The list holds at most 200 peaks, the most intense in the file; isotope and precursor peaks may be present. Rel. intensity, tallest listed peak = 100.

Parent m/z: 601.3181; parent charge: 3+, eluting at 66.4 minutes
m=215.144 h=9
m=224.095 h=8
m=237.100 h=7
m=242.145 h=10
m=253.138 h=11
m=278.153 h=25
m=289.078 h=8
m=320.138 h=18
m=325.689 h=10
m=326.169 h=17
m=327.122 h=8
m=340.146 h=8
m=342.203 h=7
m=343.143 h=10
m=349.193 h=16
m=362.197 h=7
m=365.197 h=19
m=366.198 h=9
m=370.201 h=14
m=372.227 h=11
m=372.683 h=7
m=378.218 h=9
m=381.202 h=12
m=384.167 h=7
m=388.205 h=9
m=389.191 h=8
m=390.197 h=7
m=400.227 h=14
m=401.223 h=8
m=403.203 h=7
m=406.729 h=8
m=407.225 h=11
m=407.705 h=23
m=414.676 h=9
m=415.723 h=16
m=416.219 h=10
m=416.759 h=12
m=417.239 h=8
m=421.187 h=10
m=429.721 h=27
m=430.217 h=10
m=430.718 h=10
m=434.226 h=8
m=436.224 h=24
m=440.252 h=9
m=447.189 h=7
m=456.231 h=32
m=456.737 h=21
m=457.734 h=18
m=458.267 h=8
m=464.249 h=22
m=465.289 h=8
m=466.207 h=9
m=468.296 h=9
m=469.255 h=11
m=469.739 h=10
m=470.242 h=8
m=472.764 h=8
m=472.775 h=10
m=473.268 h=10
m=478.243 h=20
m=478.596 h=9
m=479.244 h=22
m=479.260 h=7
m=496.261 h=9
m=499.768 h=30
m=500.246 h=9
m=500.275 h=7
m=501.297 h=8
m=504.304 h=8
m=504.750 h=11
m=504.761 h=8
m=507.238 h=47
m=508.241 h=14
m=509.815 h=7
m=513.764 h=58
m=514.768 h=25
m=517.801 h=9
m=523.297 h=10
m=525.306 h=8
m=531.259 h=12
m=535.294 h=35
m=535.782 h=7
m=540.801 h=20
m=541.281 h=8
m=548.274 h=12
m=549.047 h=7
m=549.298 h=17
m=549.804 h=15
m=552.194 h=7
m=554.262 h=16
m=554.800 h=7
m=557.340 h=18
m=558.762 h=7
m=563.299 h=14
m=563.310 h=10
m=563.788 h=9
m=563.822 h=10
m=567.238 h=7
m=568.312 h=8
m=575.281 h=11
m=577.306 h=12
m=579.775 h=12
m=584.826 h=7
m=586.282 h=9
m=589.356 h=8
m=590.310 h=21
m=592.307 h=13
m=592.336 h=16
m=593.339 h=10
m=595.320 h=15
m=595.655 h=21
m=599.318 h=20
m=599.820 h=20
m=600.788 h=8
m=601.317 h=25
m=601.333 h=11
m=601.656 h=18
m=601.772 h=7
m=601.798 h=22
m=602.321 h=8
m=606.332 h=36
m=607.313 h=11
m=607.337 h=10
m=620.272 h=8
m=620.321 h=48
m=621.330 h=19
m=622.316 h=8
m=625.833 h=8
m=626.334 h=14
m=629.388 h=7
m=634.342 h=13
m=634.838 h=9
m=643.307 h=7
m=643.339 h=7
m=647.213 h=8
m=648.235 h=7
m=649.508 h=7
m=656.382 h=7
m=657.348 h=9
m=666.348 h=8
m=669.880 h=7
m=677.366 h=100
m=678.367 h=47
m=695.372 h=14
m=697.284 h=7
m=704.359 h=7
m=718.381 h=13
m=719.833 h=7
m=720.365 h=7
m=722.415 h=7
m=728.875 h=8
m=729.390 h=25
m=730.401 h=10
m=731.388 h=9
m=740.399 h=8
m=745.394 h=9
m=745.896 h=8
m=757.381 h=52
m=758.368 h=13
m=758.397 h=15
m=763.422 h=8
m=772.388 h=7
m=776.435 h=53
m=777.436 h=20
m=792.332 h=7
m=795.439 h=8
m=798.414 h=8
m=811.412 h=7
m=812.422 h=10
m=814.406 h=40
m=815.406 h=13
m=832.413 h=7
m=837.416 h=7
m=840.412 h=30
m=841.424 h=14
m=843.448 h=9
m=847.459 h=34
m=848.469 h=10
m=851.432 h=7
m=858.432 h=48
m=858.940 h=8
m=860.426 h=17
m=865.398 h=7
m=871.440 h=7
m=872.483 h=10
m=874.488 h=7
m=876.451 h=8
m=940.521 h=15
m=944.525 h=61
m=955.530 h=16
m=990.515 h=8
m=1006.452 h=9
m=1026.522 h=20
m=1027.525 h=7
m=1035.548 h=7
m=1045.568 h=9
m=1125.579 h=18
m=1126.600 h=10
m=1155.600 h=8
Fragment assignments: 278.15 (y2 +MK) | 349.19 (y3 +A) | 436.22 (y4 +S) | 535.29 (y5 +V) | 606.33 (y6 +A) | 677.37 (y7 +A) | 776.44 (y8 +V) | 847.46 (y9 +A) | 944.53 (y10 +P) | 472.78 (y10(2+)) | 1045.57 (y11 +T) | 523.30 (y11(2+)) | 507.24 (b4) | 620.32 (b5 +L) | 757.38 (b6 +H) | 858.43 (b7 +T) | 429.72 (b7(2+)) | 478.24 (b8(2+) +P) | 1026.52 (b9 +A) | 513.76 (b9(2+)) | 1125.58 (b10 +V) | 563.30 (b10(2+)) | 634.34 (b12(2+) +AA) | 415.72 (y9-NH3(2+)) | 464.25 (y10-NH3(2+)) | 840.41 (b7-H2O) | 504.75 (b9-H2O(2+)) | 718.38 (b14-H2O(2+)) | 479.24 (a4) | 729.39 (a6) | 595.32 (precursor-H2O(3+)) | 595.66 (precursor-NH3(3+)) | 601.32 (precursor(3+)) | 501.30 (int. IHLH) | 508.24 (b4 M+1) | 601.66 (precursor(3+) M+1) | 607.34 (y6 M+1) | 621.33 (b5 M+1) | 634.84 (b12(2+) M+1) | 678.37 (y7 M+1) | 777.44 (y8 M+1) | 848.47 (y9 M+1) | 1027.53 (b9 M+1)
Potential peptides:
- C[Pyro-carbamidomethyl]IIHLHTPAVAAVSAMK, probability 0.70
Observed mass: 1800.932 Da

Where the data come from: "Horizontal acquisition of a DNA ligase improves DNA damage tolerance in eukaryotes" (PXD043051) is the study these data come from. Derived from Adineta vaga. Recorded for this sample: material: whole animal soluble protein extract. Digested with trypsin. Instrument: timsTOF Pro.